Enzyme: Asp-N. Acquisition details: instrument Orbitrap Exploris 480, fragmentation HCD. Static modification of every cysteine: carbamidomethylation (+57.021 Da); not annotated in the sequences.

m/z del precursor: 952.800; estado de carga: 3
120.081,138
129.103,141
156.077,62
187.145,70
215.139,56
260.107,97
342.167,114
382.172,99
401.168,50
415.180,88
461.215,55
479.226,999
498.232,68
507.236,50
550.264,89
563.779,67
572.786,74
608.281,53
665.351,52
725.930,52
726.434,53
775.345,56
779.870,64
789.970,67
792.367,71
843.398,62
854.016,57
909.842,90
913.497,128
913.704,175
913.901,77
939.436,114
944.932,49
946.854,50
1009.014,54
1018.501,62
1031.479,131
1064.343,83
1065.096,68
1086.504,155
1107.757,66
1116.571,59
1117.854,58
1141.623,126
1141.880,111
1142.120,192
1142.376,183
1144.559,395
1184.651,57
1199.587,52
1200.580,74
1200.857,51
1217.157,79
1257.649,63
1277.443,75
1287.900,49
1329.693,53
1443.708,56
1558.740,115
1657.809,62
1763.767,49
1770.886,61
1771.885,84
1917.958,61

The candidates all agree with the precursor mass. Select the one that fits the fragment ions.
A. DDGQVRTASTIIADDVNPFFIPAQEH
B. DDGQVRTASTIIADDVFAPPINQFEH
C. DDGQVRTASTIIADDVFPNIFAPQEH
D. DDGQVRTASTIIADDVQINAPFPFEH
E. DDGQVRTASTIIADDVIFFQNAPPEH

E, DDGQVRTASTIIADDVIFFQNAPPEH. In terms of matched b and y ions, the counts are 11 for A, 11 for B, 11 for C, 11 for D and 19 for E.

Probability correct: 0.99
Peaks accounted for: 120.08 [immonium F], 156.08 [y_1], 187.15 [int TI-CO], 215.14 [int TI], 382.17 [y_3], 401.17 [int ADDV], 415.18 [int IADD], 461.22 [y_4-H2O], 479.23 [y_4], 507.24 [b_10-H2O^2], 550.26 [y_5], 563.78 [b_11-H2O^2], 572.79 [b_11^2], 775.35 [y_7-NH3], 779.87 [b_15^2], 792.37 [y_7], 843.40 [b_8], 939.44 [y_8], 1031.48 [b_10], 1086.50 [y_9], 1116.57 [a_11], 1144.56 [b_11], 1199.59 [y_10], 1200.58 [y_10+i], 1257.65 [b_12], 1443.71 [b_14], 1558.74 [b_15], 1657.81 [b_16], 1770.89 [b_17], 1771.89 [b_17+i], 1917.96 [b_18]